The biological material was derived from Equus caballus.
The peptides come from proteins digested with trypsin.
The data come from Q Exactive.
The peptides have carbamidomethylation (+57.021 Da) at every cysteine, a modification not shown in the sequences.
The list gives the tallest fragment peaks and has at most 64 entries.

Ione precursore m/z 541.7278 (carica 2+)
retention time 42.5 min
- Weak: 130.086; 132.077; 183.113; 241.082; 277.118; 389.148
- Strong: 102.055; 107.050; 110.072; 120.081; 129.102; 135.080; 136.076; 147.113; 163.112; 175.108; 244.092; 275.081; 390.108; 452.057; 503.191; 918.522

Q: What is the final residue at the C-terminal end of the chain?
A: Glycine, written G.

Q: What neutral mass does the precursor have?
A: 1081.441 Da, which is the difference m/z − 1.00728 multiplied by 2.

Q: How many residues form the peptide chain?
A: It has 9 residues.

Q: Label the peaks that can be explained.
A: {"390.108": "b3", "102.055": "imm E", "120.081": "imm F", "275.081": "b2", "175.108": "y2", "503.191": "b4", "389.148": "int. CDL"}

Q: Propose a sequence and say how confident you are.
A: NCDLFEEVG
Confidence: 99%